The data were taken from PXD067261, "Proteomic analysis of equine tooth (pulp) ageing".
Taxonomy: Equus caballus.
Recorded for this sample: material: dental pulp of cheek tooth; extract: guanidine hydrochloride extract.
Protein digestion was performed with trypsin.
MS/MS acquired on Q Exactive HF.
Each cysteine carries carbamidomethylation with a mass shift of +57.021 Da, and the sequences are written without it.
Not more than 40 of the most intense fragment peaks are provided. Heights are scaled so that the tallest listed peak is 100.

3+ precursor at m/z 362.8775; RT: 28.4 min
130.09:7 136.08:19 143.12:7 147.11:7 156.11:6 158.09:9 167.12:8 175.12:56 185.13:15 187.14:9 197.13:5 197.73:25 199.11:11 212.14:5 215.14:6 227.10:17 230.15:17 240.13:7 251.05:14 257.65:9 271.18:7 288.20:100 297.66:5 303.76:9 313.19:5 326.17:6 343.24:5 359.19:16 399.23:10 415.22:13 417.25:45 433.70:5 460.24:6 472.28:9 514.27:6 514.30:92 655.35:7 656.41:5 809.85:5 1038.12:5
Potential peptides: {"TKELTPELR": 0.99}
Modifications: none
Chemical formula: C47H83N13O16
Matched intensity: 67%
Bond coverage: 7 of 8
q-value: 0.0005
Protein: Lipocalin 2 (LCN2, A0A9L0SLH9)
Position in protein: 269-277
Order not shown by the fragments: T1-K2
Peak assignments: y1-17 158.09, y1 175.12, int. LT-28 187.14, int. LT-18 197.13, int. TP 199.11, b2-18 212.14, int. LT 215.14, int. PE 227.10, b2 230.15, y4^2+ 257.65, y2-17 271.18, y2 288.20, b3 359.19, y3 417.25, b4 472.28, y4 514.30